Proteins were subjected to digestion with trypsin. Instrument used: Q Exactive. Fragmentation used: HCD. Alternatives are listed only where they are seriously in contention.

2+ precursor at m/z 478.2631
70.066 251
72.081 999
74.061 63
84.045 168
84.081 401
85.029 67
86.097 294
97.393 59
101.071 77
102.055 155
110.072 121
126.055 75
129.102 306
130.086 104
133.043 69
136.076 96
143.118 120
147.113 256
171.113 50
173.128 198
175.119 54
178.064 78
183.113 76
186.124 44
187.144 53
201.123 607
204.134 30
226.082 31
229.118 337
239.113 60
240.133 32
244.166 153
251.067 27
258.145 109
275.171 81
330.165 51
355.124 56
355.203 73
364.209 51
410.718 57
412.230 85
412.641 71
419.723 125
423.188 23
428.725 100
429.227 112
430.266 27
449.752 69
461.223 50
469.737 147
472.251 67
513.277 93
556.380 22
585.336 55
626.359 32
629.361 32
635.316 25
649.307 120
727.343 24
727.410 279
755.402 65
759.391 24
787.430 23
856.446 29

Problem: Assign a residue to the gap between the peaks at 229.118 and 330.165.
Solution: Peak-to-peak difference 101.047; matches threonine (T), residue mass 101.048.

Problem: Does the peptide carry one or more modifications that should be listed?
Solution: No modifications to list.

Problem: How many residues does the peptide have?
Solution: 8 residues long.

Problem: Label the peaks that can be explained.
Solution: 72.08 (Imm-V), 74.06 (Imm-T), 84.05 (Imm-E-H2O), 84.08 (Imm-K-NH3), 86.10 (Imm-L/I), 101.07 (Imm-Q), 102.06 (Imm-E), 110.07 (Imm-H), 129.10 (y1-H2O), 130.09 (y1-NH3), 147.11 (y1), 201.12 (a2), 229.12 (b2), 239.11 (internal-TH), 258.15 (y2-NH3), 275.17 (y2), 330.17 (b3), 355.20 (y6-H2O²⁺), 364.21 (y6²⁺), 412.23 (y3), 419.72 (y7-H2O²⁺), 428.73 (y7²⁺), 513.28 (y4), 626.36 (y5), 727.41 (y6), 856.45 (y7)

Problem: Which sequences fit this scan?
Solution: VETLTHQK
Est. probability: 0.99

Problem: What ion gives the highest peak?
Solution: For m/z 72.081, the assignment is Imm-V: the immonium ion of valine.